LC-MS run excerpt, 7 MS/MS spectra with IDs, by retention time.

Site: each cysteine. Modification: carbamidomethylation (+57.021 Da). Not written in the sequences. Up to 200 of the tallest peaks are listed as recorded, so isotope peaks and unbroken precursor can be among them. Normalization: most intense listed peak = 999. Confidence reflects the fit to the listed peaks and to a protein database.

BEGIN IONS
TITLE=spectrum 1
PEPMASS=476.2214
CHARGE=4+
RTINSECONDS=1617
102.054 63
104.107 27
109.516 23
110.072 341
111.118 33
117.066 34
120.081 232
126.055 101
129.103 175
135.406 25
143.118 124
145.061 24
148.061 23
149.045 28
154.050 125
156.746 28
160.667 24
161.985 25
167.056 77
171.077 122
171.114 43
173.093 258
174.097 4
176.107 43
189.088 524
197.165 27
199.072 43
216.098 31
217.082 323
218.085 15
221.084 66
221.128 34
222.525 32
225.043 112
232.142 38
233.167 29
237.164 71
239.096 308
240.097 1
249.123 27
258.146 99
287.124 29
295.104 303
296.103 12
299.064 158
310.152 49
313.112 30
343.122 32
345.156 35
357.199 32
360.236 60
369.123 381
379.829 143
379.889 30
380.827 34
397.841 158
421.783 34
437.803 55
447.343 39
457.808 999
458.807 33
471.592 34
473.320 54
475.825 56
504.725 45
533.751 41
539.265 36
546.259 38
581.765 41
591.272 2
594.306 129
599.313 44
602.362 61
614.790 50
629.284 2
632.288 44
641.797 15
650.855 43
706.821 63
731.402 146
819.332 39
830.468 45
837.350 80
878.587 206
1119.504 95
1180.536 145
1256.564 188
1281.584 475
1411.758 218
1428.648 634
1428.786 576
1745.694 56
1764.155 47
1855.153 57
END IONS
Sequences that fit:
1) SESGIFTNTKESSSHHPG	probable
Chemical formula: C79H120N24O31
Calculated monoisotopic mass: 1900.8551 Da
Explained intensity: 29%
Bond coverage: 7 of 17
From protein: Fibrinogen alpha chain (FGA, P02671)
Interpreted peaks: 102.054 = imm(E) | 110.072 = imm(H) | 120.081 = imm(F) | 173.093 = y2 | 174.097 = y2 M+1 | 189.088 = a2 | 199.072 = b2-H2O | 217.082 = b2 | 218.085 = b2 M+1 | 258.146 = internal SGI | 310.152 = y3 | 343.122 = b4-H2O | 533.751 = y10^2 | 581.765 = y11-H2O^2 | 819.332 = y8-H2O | 837.350 = y8 | 1180.536 = y11 | 1428.648 = y13

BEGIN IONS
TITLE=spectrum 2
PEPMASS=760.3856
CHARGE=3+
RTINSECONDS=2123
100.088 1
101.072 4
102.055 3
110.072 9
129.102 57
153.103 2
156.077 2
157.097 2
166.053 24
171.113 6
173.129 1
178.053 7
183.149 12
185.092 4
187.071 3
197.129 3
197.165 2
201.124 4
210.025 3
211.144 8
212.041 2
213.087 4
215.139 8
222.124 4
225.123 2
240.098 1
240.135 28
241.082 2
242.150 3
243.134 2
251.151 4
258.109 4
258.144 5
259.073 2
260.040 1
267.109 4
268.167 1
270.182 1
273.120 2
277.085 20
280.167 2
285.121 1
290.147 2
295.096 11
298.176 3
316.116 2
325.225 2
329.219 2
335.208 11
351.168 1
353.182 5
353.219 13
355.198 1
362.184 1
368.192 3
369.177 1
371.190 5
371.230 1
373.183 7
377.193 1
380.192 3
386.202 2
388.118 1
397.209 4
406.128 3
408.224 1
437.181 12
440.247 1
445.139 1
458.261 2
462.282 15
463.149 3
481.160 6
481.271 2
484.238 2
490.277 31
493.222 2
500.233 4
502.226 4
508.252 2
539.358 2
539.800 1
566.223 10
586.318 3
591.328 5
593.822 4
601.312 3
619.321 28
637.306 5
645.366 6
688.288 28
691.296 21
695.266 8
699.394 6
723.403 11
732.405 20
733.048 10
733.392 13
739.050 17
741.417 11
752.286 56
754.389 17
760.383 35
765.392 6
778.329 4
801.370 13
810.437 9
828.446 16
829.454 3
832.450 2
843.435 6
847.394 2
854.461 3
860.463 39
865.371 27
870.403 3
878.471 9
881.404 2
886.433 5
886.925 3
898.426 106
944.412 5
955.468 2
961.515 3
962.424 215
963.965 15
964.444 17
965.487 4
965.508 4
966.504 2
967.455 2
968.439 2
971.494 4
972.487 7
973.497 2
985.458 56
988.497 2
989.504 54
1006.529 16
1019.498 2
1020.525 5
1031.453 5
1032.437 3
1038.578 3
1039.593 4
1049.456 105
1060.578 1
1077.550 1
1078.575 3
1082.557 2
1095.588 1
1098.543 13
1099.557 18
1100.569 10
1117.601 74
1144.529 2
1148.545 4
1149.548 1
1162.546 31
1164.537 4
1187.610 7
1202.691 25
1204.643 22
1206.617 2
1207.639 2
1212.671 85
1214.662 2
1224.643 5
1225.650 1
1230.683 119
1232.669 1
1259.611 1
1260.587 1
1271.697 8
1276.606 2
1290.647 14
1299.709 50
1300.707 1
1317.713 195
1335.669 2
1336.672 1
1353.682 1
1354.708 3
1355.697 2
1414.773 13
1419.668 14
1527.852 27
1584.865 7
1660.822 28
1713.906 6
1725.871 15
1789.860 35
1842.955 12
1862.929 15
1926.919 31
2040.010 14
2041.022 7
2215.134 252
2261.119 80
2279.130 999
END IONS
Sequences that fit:
1) [-17.0265]-QKLHELQEKLSPLGEEM[+15.9949]RD	confident
Chemical formula: C97H159N27O34S
Calculated monoisotopic mass: 2278.1263 Da
Explained intensity: 79%
Bond coverage: 16 of 18
From protein: Apolipoprotein A-I (APOA1, P02647)
Interpreted peaks: 101.072 = imm(Q) | 102.055 = imm(E) | 110.072 = imm(H) | 157.097 = internal SP-CO | 171.113 = internal LG | 173.129 = internal LS-CO | 183.149 = internal PL-CO | 185.092 = internal SP | 187.071 = internal GE | 201.124 = internal LS | 211.144 = internal PL | 215.139 = internal EL-CO | 222.124 = b2-H2O | 225.123 = internal EL-H2O | 240.098 = internal QE-H2O | 240.135 = b2 | 242.150 = internal LQ | 243.134 = internal EL | 251.151 = internal LH | 258.109 = internal QE | 258.144 = internal EK | 259.073 = internal EM[+15.9949]-H2O | 267.109 = internal HE | 268.167 = internal PLG | 273.120 = y2-NH3 | 277.085 = internal EM[+15.9949] | 280.167 = internal LSP-H2O | 290.147 = y2 | 298.176 = internal LSP | 316.116 = internal GEE | 325.225 = a3 | 329.219 = internal KLS | 335.208 = b3-H2O | 353.182 = internal ELQ-H2O | 353.219 = b3 | 355.198 = internal SPLG | 362.184 = internal LHE-H2O | 368.192 = internal QEK-H2O | 371.190 = internal ELQ | 371.230 = internal EKL | 373.183 = y3-CH4SO | 380.192 = internal LHE | 386.202 = internal QEK | 388.118 = internal EEM[+15.9949]-H2O | 397.209 = internal PLGE | 406.128 = internal EEM[+15.9949] | 437.181 = y3 | 458.261 = internal EKLS | 462.282 = a4 | 463.149 = internal GEEM[+15.9949] | 490.277 = b4 | 500.233 = internal ELQE | 502.226 = y4-CH4SO | 508.252 = internal HELQ | 566.223 = y4 | 591.328 = a5 | 601.312 = b5-H2O | 619.321 = b5 | 637.306 = y11-NH3^2 | 688.288 = y6-CH4SO | 695.266 = y5 | 732.405 = b6 | 739.050 = precursor-CH4SO^3 | 752.286 = y6 | 760.383 = precursor^3 | 801.370 = y7-CH4SO | 843.435 = b7-NH3 | 860.463 = b7 | 865.371 = y7 | 886.433 = y15-H2O^2 | 898.426 = y8-CH4SO | 944.412 = y8-H2O | 961.515 = a8 | 962.424 = y8 | 963.965 = y16^2 | 971.494 = b8-H2O | 972.487 = b8-NH3 | 973.497 = b8-NH3 M+1 | 985.458 = y9-CH4SO | 989.504 = b8 | 1031.453 = y9-H2O | 1032.437 = y9-NH3 | 1049.456 = y9 | 1098.543 = y10-CH4SO | 1117.601 = b9 | 1144.529 = y10-H2O | 1162.546 = y10 | 1202.691 = a10 | 1212.671 = b10-H2O | 1230.683 = b10 | 1290.647 = y11 | 1299.709 = b11-H2O | 1300.707 = b11-H2O M+1 | 1317.713 = b11 | 1414.773 = b12 | 1419.668 = y12 | 1527.852 = b13 | 1584.865 = b14 | 1660.822 = y14 | 1713.906 = b15 | 1725.871 = y15-CH4SO | 1789.860 = y15 | 1842.955 = b16 | 1862.929 = y16-CH4SO | 1926.919 = y16 | 2040.010 = y17 | 2041.022 = y17 M+1 | 2279.130 = precursor

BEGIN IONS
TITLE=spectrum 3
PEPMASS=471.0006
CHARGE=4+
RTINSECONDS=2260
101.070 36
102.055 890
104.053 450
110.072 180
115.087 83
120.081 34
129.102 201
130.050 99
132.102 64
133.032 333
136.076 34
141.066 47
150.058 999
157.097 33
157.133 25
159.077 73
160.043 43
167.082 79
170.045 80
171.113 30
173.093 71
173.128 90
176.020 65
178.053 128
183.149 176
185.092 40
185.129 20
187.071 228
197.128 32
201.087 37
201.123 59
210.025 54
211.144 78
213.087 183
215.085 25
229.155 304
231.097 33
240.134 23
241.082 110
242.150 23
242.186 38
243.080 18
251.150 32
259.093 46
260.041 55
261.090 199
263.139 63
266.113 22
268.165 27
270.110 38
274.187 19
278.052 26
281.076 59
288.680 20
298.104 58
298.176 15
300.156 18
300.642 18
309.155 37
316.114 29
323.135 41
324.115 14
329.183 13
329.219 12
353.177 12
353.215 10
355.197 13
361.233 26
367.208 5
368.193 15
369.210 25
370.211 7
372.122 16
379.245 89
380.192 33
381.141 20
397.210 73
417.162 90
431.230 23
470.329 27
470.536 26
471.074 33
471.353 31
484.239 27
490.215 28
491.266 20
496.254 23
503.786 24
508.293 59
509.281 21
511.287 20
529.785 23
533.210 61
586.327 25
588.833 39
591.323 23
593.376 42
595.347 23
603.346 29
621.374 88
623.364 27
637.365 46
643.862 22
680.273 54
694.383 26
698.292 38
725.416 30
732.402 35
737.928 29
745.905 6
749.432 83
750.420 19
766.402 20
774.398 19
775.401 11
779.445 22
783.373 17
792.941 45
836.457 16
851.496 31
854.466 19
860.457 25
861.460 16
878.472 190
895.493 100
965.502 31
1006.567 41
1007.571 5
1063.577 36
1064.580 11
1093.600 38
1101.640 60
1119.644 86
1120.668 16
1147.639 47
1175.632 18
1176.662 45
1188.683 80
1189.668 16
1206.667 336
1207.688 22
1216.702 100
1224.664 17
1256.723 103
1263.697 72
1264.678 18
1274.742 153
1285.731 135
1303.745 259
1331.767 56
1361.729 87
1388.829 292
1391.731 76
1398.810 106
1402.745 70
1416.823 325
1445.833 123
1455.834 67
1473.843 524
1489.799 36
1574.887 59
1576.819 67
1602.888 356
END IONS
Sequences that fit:
1) KLHELQEKLSPLGEEM	confident
Chemical formula: C82H137N21O27S
Calculated monoisotopic mass: 1879.9713 Da
Explained intensity: 59%
Bond coverage: 13 of 15
From protein: Apolipoprotein A-I (APOA1, P02647)
Interpreted peaks: 101.070 = imm(Q) | 102.055 = imm(E) | 104.053 = imm(M) | 110.072 = imm(H) | 150.058 = y1 | 157.097 = internal SP-CO | 159.077 = internal GE-CO | 167.082 = internal SP-H2O | 171.113 = internal LG | 173.128 = internal LS-CO | 183.149 = internal PL-CO | 185.092 = internal SP | 187.071 = internal GE | 201.123 = internal LS | 211.144 = internal PL | 231.097 = internal EE-CO | 241.082 = internal EE-H2O | 242.150 = internal LQ | 242.186 = b2 | 251.150 = internal LH | 259.093 = internal EE | 261.090 = y2-H2O | 268.165 = internal PLG | 298.104 = internal GEE-H2O | 298.176 = internal LSP | 300.156 = internal LGE | 316.114 = internal GEE | 329.219 = internal KLS | 355.197 = internal SPLG | 361.233 = b3-H2O | 379.245 = b3 | 380.192 = internal LHE | 397.210 = internal PLGE | 431.230 = b7-NH3^2 | 491.266 = b4-NH3 | 503.786 = b8^2 | 508.293 = b4 | 593.376 = a5 | 621.374 = b5 | 643.862 = b11-NH3^2 | 732.402 = b6-NH3 | 749.432 = b6 | 792.941 = b14-H2O^2 | 860.457 = b7-H2O | 861.460 = b7-H2O M+1 | 878.472 = b7 | 1006.567 = b8 | 1007.571 = b8 M+1 | 1101.640 = b9-H2O | 1119.644 = b9 | 1188.683 = b10-H2O | 1189.668 = b10-NH3 | 1285.731 = b11-H2O | 1303.745 = b11 | 1388.829 = a12 | 1398.810 = b12-H2O | 1416.823 = b12 | 1455.834 = b13-H2O | 1473.843 = b13 | 1574.887 = a14 | 1602.888 = b14

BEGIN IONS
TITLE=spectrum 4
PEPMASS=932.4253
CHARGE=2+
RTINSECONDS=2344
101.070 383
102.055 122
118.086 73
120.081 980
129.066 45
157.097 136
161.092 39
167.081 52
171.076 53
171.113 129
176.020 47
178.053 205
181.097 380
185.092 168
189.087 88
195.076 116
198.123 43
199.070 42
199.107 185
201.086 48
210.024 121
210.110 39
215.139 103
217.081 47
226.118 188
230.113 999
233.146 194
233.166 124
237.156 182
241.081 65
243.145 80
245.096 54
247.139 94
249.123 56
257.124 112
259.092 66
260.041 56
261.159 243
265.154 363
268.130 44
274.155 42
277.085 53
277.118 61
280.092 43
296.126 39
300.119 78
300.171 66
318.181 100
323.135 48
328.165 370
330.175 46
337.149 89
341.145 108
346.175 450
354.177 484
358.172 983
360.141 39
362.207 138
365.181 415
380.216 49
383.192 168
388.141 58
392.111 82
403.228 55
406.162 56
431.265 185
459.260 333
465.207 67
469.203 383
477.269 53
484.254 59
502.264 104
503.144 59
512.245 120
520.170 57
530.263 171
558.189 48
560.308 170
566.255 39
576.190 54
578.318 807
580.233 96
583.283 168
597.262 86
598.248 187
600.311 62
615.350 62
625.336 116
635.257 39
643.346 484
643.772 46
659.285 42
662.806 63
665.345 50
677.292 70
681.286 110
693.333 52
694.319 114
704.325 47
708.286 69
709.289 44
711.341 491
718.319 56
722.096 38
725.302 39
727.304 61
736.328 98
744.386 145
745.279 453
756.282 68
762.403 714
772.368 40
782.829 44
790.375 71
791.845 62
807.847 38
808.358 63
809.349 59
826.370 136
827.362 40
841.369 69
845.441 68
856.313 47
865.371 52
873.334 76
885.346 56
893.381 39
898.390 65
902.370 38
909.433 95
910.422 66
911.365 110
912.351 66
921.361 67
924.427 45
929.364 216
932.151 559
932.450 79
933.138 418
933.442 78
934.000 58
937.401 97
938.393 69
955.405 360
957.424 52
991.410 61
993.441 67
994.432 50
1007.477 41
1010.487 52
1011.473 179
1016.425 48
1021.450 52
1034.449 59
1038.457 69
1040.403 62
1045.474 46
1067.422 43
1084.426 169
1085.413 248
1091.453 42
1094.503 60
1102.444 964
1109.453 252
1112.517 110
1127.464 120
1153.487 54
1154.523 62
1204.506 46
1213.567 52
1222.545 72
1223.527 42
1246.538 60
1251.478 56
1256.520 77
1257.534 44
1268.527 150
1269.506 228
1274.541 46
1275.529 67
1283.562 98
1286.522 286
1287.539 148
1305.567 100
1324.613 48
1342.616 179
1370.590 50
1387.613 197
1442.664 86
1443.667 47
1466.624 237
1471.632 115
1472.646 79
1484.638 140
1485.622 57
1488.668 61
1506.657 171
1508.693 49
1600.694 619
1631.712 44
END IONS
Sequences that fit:
1) TQQPQQDEM[+15.9949]PSPTFLT	confident
Chemical formula: C79H122N20O30S
Calculated monoisotopic mass: 1862.8356 Da
Explained intensity: 58%
Bond coverage: 11 of 15
From protein: Apolipoprotein C-II (APOC2, P02655)
Interpreted peaks: 101.070 = imm(Q) | 102.055 = y1-H2O | 120.081 = imm(F) | 157.097 = internal PS-CO | 167.081 = internal PS-H2O | 171.113 = internal PT-CO | 181.097 = internal PT-H2O | 185.092 = internal PS | 198.123 = internal QP-CO | 199.107 = internal PT | 215.139 = y2-H2O | 226.118 = internal QP | 230.113 = b2 | 233.146 = y2 | 233.166 = internal FL-CO | 245.096 = internal M[+15.9949]P | 249.123 = internal TF | 257.124 = internal QQ | 261.159 = internal FL | 277.085 = internal EM[+15.9949] | 328.165 = internal PTF-H2O | 330.175 = a3 | 341.145 = b3-NH3 | 346.175 = internal PTF | 354.177 = internal QQP | 358.172 = b3 | 362.207 = y3-H2O | 380.216 = y3 | 383.192 = internal PSPT | 392.111 = internal DEM[+15.9949] | 459.260 = internal PTFL | 469.203 = internal PQQD | 520.170 = internal QDEM[+15.9949] | 530.263 = internal PSPTF | 560.308 = y5-H2O | 566.255 = b5-NH3 | 578.318 = y5 | 583.283 = b5 | 598.248 = internal PQQDE | 643.346 = internal PSPTFL | 665.345 = y6 | 693.333 = b6-H2O | 694.319 = b6-NH3 | 711.341 = b6 | 744.386 = y7-H2O | 745.279 = internal PQQDEM[+15.9949] | 762.403 = y7 | 808.358 = b7-H2O | 809.349 = b7-NH3 | 826.370 = b7 | 845.441 = y8-CH4SO | 909.433 = y8 | 937.401 = b8-H2O | 955.405 = b8 | 1084.426 = b9-H2O | 1085.413 = b9-NH3 | 1102.444 = b9 | 1268.527 = b11-H2O | 1269.506 = b11-NH3 | 1286.522 = b11 | 1466.624 = b13-H2O | 1484.638 = b13 | 1488.668 = y13-H2O | 1506.657 = y13 | 1631.712 = b14

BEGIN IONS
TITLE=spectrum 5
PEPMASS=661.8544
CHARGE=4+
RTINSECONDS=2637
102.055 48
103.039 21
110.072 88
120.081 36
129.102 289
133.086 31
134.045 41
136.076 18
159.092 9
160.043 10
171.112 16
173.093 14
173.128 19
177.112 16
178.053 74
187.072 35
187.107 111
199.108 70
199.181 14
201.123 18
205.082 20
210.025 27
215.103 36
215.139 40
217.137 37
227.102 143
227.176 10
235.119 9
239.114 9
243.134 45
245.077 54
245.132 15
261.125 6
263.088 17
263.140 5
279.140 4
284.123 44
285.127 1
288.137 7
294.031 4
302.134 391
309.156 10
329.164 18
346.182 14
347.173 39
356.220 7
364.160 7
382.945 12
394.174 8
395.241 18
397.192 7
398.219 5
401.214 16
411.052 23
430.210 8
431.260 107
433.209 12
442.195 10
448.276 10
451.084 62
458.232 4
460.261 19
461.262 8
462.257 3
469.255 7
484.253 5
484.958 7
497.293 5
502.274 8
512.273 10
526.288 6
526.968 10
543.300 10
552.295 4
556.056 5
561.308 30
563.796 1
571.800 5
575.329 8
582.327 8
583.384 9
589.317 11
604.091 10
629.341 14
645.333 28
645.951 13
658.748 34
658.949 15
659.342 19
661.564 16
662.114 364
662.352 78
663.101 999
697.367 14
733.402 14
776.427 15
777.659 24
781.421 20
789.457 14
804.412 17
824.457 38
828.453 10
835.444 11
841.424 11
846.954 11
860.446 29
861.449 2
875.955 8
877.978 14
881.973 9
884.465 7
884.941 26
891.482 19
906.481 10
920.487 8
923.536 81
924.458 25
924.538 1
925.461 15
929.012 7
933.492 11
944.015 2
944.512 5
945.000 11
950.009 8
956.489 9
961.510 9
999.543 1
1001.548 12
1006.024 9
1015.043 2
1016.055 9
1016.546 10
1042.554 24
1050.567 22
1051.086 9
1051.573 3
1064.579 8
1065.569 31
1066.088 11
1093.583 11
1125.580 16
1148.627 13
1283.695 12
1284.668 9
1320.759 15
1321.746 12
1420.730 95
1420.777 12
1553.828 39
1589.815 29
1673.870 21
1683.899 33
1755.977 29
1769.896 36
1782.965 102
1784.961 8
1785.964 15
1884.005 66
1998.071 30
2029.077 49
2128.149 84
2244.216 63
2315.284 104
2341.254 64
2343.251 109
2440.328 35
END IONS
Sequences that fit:
1) SKMLTPEHVFIHPGWKLLEVPEG	confident
Chemical formula: C124H190N30O32S
Calculated monoisotopic mass: 2643.3883 Da
Explained intensity: 24%
Bond coverage: 12 of 22
From protein: Complement C1s subcomponent (C1S, P09871)
Interpreted peaks: 102.055 = imm(E) | 110.072 = imm(H) | 120.081 = imm(F) | 159.092 = imm(W) | 187.072 = y2-H2O | 199.108 = b2-NH3 | 205.082 = y2 | 284.123 = y3-H2O | 285.127 = y3-H2O M+1 | 302.134 = y3 | 329.164 = b3-H2O | 346.182 = internal MLT | 347.173 = b3 | 356.220 = internal LLE | 364.160 = internal PEH | 398.219 = internal FIH | 460.261 = b4 | 461.262 = b4 M+1 | 469.255 = internal PGWK | 512.273 = b9^2 | 543.300 = b5-H2O | 561.308 = b5 | 920.487 = y16-H2O^2 | 924.458 = b8 | 925.461 = b8 M+1 | 945.000 = b16^2 | 1001.548 = b17^2 | 1042.554 = y18^2 | 1283.695 = b11 | 1420.730 = b12 | 2244.216 = b19 | 2315.284 = a20 | 2343.251 = b20 | 2440.328 = b21

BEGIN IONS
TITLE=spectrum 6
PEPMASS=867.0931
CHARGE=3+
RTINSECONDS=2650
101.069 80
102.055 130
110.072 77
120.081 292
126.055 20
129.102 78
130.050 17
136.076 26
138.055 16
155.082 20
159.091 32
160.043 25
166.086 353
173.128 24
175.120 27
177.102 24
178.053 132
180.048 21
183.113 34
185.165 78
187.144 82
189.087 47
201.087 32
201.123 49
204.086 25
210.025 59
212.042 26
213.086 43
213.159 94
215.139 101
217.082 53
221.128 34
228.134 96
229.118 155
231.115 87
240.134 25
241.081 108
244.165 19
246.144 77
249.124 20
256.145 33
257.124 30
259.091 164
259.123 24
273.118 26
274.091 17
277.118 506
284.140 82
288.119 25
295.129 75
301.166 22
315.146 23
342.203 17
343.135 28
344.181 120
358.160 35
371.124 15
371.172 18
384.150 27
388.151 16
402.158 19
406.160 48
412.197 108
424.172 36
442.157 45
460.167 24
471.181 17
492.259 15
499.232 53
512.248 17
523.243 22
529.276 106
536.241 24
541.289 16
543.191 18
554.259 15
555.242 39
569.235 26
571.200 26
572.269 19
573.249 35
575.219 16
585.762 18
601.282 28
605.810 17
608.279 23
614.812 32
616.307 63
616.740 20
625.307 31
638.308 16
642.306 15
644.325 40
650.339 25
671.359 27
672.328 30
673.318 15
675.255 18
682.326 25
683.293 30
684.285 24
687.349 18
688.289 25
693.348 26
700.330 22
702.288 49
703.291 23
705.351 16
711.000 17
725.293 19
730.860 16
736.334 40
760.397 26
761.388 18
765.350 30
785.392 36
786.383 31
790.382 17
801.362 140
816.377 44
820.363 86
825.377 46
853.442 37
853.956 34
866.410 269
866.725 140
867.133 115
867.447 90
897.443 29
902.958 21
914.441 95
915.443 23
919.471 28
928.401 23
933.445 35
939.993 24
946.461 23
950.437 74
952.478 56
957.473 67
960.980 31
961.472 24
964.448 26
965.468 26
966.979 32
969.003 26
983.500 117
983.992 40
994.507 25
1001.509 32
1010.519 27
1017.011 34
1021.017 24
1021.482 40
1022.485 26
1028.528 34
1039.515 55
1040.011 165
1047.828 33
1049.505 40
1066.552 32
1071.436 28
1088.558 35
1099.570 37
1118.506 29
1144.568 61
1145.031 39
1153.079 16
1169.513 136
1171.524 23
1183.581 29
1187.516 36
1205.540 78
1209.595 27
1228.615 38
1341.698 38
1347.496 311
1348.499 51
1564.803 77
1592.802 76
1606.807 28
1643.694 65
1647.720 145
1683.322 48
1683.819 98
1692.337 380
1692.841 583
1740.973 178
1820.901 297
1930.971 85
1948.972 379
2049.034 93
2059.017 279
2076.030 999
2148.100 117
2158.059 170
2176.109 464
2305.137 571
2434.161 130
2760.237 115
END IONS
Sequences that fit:
1) GNTEGLQKSLAELGGHLDQQVEEF	probable
Chemical formula: C111H175N31O41
Calculated monoisotopic mass: 2598.2562 Da
Explained intensity: 36%
Bond coverage: 17 of 23
From protein: Apolipoprotein A-IV (APOA4, P06727)
Interpreted peaks: 101.069 = imm(Q) | 102.055 = imm(E) | 110.072 = imm(H) | 120.081 = imm(F) | 166.086 = y1 | 228.134 = internal LGG | 273.118 = b3 | 277.118 = y2-H2O | 288.119 = internal TEG | 295.129 = y2 | 358.160 = internal VEE | 384.150 = b4-H2O | 402.158 = b4 | 406.160 = y3-H2O | 424.172 = y3 | 442.157 = b5-NH3 | 523.243 = y4 | 541.289 = b11-H2O^2 | 554.259 = b6-H2O | 555.242 = b6-NH3 | 572.269 = b6 | 601.282 = y10^2 | 605.810 = b12-H2O^2 | 614.812 = b12^2 | 671.359 = b13^2 | 672.328 = a7 | 682.326 = b7-H2O | 683.293 = b7-NH3 | 700.330 = b7 | 786.383 = y14^2 | 853.442 = b17^2 | 897.443 = b9-H2O | 1010.519 = b10-H2O | 1028.528 = b10 | 1088.558 = b21^2 | 1099.570 = b11 | 1144.568 = b22-NH3^2 | 1153.079 = b22^2 | 1228.615 = b12 | 1341.698 = b13 | 1564.803 = a16 | 1592.802 = b16 | 1820.901 = b18 | 1930.971 = b19-H2O | 1948.972 = b19 | 2059.017 = b20-H2O | 2148.100 = a21 | 2158.059 = b21-H2O | 2176.109 = b21 | 2305.137 = b22 | 2434.161 = b23

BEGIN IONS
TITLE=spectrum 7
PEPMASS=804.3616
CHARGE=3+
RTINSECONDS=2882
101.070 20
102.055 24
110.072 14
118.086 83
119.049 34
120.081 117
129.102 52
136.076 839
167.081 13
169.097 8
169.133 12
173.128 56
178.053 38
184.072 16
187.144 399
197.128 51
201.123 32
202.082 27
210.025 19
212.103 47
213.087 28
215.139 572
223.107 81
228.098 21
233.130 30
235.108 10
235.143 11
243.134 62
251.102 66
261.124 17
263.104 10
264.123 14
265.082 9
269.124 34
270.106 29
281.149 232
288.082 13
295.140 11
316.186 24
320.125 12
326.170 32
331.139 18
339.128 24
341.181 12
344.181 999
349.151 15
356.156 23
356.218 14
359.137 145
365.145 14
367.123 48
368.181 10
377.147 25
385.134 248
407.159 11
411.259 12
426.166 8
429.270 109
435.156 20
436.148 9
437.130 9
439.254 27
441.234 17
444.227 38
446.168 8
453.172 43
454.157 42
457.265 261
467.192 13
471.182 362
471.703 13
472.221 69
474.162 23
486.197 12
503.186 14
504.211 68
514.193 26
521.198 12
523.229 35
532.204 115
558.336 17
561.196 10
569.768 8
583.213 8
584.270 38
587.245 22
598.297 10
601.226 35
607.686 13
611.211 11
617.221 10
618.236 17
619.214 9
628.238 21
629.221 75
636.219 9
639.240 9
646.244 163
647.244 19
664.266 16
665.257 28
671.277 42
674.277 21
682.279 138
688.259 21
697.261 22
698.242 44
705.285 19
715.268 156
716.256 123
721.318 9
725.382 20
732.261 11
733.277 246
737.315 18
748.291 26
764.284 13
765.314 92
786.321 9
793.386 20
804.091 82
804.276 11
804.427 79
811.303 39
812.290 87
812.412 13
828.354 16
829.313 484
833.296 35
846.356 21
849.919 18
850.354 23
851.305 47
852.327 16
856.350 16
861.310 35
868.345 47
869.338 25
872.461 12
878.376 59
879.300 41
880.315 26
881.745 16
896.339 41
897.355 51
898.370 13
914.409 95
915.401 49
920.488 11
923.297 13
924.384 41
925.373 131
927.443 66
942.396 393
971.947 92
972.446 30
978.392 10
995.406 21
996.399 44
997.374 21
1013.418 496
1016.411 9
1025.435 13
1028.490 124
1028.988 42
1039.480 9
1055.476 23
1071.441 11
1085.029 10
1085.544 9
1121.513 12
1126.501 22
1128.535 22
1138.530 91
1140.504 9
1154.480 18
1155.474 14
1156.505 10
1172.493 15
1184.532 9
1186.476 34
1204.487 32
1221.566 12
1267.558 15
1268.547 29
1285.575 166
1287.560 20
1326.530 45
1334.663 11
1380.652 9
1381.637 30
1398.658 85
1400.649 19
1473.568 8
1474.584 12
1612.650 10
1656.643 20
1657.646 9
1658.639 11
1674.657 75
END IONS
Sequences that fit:
1) TLEIPGNSDPNM[+15.9949]IPDGDFNSYV	probable
Chemical formula: C104H155N25O39S
Calculated monoisotopic mass: 2410.0635 Da
Explained intensity: 57%
Bond coverage: 12 of 21
Interpreted peaks: 102.055 = imm(E) | 118.086 = y1 | 120.081 = imm(F) | 136.076 = imm(Y) | 184.072 = internal NS-H2O | 187.144 = a2 | 197.128 = b2-H2O | 202.082 = internal NS | 212.103 = internal PN | 213.087 = internal DP | 215.139 = b2 | 223.107 = internal SY-CO | 233.130 = internal M[+15.9949]I-CO | 235.108 = internal DF-CO | 243.134 = internal LE | 251.102 = internal SY | 261.124 = internal M[+15.9949]I | 263.104 = internal DF | 269.124 = internal PGN | 270.106 = internal PDG | 281.149 = y2 | 288.082 = internal DGD | 316.186 = a3 | 320.125 = internal GDF | 326.170 = b3-H2O | 331.139 = internal FNS-H2O | 344.181 = b3 | 349.151 = internal FNS | 356.156 = internal PGNS | 356.218 = internal LEI | 359.137 = internal PNM[+15.9949] | 365.145 = internal NSY | 368.181 = y3 | 377.147 = internal DFN | 385.134 = internal PDGD | 429.270 = a4 | 439.254 = b4-H2O | 457.265 = b4 | 471.182 = internal PGNSD | 472.221 = internal PNM[+15.9949]I | 474.162 = internal DPNM[+15.9949] | 532.204 = internal PDGDF | 646.244 = internal PDGDFN | 647.244 = internal PDGDFN M+1 | 725.382 = b7 | 812.412 = b8 | 927.443 = b9 | 995.406 = y9-H2O | 996.399 = y9-NH3 | 1013.418 = y9 | 1121.513 = b11-NH3 | 1126.501 = y10 | 1138.530 = b11 | 1221.566 = b12-CH4SO | 1267.558 = b12-H2O | 1268.547 = b12-NH3 | 1285.575 = b12 | 1334.663 = b13-CH4SO | 1380.652 = b13-H2O | 1381.637 = b13-NH3 | 1398.658 = b13

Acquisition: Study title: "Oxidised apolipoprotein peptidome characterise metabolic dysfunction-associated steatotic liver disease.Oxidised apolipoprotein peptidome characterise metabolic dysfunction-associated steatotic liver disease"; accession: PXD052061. The sample was obtained from Homo sapiens. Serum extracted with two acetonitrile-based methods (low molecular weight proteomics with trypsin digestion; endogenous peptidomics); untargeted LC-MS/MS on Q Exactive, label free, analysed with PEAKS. Recorded for this sample: material: serum. No protease digestion was performed before the peptides were measured. Mass spectrometer: Q Exactive.